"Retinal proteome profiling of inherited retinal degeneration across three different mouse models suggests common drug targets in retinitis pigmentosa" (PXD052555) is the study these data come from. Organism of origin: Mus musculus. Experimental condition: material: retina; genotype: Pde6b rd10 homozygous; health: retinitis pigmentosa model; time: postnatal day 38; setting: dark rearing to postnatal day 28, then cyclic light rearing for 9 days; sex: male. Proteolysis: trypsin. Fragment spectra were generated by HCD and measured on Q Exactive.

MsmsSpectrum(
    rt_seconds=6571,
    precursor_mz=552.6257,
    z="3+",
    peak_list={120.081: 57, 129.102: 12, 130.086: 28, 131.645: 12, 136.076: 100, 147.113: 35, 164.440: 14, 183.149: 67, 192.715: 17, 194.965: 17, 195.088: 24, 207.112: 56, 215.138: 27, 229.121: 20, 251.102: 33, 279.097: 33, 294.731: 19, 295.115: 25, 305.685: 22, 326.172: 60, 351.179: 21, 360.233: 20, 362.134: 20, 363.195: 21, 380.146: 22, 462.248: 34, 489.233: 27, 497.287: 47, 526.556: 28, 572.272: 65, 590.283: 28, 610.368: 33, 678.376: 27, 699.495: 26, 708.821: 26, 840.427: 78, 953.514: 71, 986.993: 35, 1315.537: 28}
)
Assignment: PIDYTILDDIGHGVK
Conf.: high
PTMs: none; Formula: C75H118N18O24; Calculated monoisotopic mass: 1654.8566 Da; Mass error: -0.8 ppm; Cleavages seen: 9 of 14; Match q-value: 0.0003; Protein match: Abl interactor 2 (Abi2, P62484); Protein positions: 140-154; Species: Mus musculus; Neutral mass: 1654.855 Da; Residues whose order the peaks leave open: P1-D3, G11-V14
Fragment annotation: 129.10 is y1-H2O | 130.09 is y1-NH3 | 136.08 is immonium Y | 147.11 is y1 | 183.15 is a2 | 195.09 is GH internal | 215.14 is TI internal | 229.12 is ID internal | 251.10 is DY-CO internal | 279.10 is DY internal | 305.69 is y6 2+ | 326.17 is b3 | 351.18 is GHGV internal | 362.13 is DYT-H2O internal | 363.20 is y7 2+ | 380.15 is DYT internal | 489.23 is b4 | 497.29 is y5 | 572.27 is b5-H2O | 590.28 is b5 | 610.37 is y6 | 840.43 is y8 | 953.51 is y9